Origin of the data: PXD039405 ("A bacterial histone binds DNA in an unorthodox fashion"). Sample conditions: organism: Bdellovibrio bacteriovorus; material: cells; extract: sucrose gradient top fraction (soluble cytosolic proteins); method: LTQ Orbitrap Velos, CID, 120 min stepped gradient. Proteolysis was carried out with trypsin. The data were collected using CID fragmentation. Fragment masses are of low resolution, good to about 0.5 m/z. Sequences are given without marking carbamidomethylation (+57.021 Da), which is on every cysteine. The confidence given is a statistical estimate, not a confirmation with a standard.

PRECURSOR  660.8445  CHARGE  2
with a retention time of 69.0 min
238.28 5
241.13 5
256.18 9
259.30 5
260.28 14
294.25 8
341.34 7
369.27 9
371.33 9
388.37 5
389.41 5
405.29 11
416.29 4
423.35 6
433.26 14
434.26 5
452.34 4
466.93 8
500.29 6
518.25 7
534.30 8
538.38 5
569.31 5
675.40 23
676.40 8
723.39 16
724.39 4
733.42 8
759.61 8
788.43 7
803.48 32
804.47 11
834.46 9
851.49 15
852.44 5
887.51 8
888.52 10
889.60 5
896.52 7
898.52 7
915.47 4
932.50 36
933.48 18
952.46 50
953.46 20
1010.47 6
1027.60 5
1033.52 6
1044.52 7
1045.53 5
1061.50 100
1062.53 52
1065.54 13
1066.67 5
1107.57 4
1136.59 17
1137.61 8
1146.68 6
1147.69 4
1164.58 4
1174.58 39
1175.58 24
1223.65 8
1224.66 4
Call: RFEEIQEEIK
ID confidence: 99%
Modified residues: none
Molecular formula: C58H93N15O20
Error: +1.8 ppm
Matched intensity: 59%
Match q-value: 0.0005
Precursor neutral mass: 1319.674 Da
Fragment ions:
238.28 5 (unassigned)
241.13 5 (unassigned)
256.18 9 (unassigned)
259.30 5 (unassigned)
260.28 14 (y2)
294.25 8 (unassigned)
341.34 7 (unassigned)
369.27 9 (unassigned)
371.33 9 (y3-H2O or y6-H2O 2+)
388.37 5 (unassigned)
389.41 5 (y3)
405.29 11 (a3)
416.29 4 (b3-NH3)
423.35 6 (unassigned)
433.26 14 (b3)
434.26 5 (b3 iso1)
452.34 4 (unassigned)
466.93 8 (unassigned)
500.29 6 (unassigned)
518.25 7 (y4)
534.30 8 (a4)
538.38 5 (unassigned)
569.31 5 (unassigned)
675.40 23 (b5)
676.40 8 (b5 iso1)
723.39 16 (unassigned)
724.39 4 (unassigned)
733.42 8 (unassigned)
759.61 8 (y6)
788.43 7 (unassigned)
803.48 32 (b6)
804.47 11 (b6 iso1)
834.46 9 (unassigned)
851.49 15 (unassigned)
852.44 5 (unassigned)
887.51 8 (unassigned)
888.52 10 (y7)
889.60 5 (y7 iso1)
896.52 7 (unassigned)
898.52 7 (unassigned)
915.47 4 (b7-NH3)
932.50 36 (b7)
933.48 18 (b7 iso1)
952.46 50 (unassigned)
953.46 20 (unassigned)
1010.47 6 (unassigned)
1027.60 5 (unassigned)
1033.52 6 (a8)
1044.52 7 (b8-NH3)
1045.53 5 (b8-NH3 iso1)
1061.50 100 (b8)
1062.53 52 (b8 iso1)
1065.54 13 (unassigned)
1066.67 5 (unassigned)
1107.57 4 (unassigned)
1136.59 17 (unassigned)
1137.61 8 (unassigned)
1146.68 6 (unassigned)
1147.69 4 (unassigned)
1164.58 4 (y9)
1174.58 39 (b9)
1175.58 24 (b9 iso1)
1223.65 8 (unassigned)
1224.66 4 (unassigned)